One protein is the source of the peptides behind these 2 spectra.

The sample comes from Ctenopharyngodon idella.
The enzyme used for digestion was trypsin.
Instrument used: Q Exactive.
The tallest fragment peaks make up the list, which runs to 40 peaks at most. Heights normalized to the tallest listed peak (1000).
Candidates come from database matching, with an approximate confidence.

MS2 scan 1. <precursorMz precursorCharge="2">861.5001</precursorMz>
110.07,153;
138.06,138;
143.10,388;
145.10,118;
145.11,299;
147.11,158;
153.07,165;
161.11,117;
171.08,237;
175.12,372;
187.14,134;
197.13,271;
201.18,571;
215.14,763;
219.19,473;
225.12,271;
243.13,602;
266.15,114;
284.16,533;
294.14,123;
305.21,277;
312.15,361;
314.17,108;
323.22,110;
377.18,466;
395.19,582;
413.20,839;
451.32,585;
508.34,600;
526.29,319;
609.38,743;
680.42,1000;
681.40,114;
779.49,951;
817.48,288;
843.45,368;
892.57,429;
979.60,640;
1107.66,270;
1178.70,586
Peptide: ELSTIAQSIVATGK(+304.21)
Assignment confidence: 99%
Peak identities:
451.32  y1
508.34  y2
609.38  y3
680.42  y4
779.49  y5
892.57  y6
979.60  y7
1107.66  y8
1178.70  y9
243.13  b2
225.12  b2-H2O
312.15  b3-H2O
413.20  b4-H2O
526.29  b5-H2O
215.14  a2

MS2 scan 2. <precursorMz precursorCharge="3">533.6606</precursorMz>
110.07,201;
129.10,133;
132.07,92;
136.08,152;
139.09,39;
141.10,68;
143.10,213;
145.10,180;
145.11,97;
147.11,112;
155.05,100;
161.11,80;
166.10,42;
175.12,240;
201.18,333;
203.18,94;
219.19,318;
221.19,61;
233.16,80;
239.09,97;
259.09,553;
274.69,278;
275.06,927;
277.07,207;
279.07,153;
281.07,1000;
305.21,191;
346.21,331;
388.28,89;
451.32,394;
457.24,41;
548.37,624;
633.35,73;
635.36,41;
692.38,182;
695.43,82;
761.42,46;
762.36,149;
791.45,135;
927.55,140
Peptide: SDK(+304.21)GVLFPK(+304.21)
Assignment confidence: 99%
Peak identities:
451.32  y1
548.37  y2
274.69  y2^2+
695.43  y3
635.36  b3
692.38  b4
791.45  b5
305.21  whole tag

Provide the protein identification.
Fructose-bisphosphate aldolase (A0A161BXA8).

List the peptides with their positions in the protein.
ELSTIAQSIVATGK (15-28), SDKGVLFPK (88-96).

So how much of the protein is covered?
Of 364 residues, they cover 23 (6%).